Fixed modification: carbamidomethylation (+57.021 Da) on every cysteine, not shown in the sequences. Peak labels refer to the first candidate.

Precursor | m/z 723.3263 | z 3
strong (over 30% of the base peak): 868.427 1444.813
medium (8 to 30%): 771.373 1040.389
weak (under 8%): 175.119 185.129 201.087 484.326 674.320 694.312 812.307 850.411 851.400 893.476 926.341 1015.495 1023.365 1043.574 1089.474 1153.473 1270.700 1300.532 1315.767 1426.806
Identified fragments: {"175.119": "y1", "674.320": "y6", "771.373": "y7", "868.427": "y8", "1015.495": "y9", "812.307": "b6", "926.341": "b7", "1040.389": "b8", "1153.473": "b9", "1300.532": "b10", "850.411": "y8-H2O", "851.400": "y8-NH3", "1023.365": "b8-NH3", "1089.474": "b9-CH4SO"}
Proposed peptides:
1. M[Oxidation]SYHNYNNLFPPGQAQDR (0.90)
Modified residues: oxidation on M1 | Calculated mass: 2166.9541 Da | Explained intensity: 45% | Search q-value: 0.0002 | Taxon: Sordaria macrospora | Neutral mass: 2166.957 Da

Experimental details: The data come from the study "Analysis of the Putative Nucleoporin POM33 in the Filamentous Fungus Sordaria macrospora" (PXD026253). The analysed material came from Sordaria macrospora. Sample details: material: mycelium; medium: biomalt maize medium (BMM), liquid; time: 3 days growth; extract: anti-TagRFP-T pulldown, in-gel tryptic digest. Enzyme used for proteolysis: trypsin. Recorded on Q Exactive HF. Fragments with a clear isotope pattern were recalculated as singly charged ions.